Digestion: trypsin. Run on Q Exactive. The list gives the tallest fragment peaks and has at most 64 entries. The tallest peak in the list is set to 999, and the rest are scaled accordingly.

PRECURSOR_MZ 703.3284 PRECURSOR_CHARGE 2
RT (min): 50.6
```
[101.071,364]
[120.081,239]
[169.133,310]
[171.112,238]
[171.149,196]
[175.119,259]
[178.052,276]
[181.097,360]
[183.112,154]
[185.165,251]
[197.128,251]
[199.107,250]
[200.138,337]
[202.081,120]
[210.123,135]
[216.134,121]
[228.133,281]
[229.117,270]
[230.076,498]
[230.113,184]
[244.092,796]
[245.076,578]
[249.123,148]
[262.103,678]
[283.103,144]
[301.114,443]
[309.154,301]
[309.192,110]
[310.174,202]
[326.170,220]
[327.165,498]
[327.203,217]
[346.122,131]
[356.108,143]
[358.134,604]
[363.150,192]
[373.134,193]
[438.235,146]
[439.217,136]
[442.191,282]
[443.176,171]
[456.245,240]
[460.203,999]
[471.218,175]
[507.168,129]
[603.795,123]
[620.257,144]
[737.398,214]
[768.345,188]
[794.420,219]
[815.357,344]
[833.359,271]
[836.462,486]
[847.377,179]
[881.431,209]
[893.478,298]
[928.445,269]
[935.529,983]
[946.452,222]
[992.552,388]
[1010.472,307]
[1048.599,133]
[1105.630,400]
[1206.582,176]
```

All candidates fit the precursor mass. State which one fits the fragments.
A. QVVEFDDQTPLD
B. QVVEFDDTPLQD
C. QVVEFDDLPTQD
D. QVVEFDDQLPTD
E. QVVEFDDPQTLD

Final answer: C, QVVEFDDLPTQD. Per candidate, the matched b and y ions number 4 for A, 5 for B, 8 for C, 4 for D and 4 for E.

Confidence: high, 99%
Peak annotations: y2 262.10; y3 363.15; y4 460.20; b2 228.13; b3 327.20; b4 456.25; b7 833.36; b8 946.45; y2-H2O 244.09; y2-NH3 245.08; y3-NH3 346.12; y4-H2O 442.19; y4-NH3 443.18; b2-H2O 210.12; b3-H2O 309.19; b3-NH3 310.17; b4-H2O 438.24; b4-NH3 439.22; b7-H2O 815.36; b8-H2O 928.45; a1 101.07; a2 200.14; PTQ-H2O internal 309.15; DLP internal 326.17; PTQ internal 327.17; EFDD internal 507.17; F immonium 120.08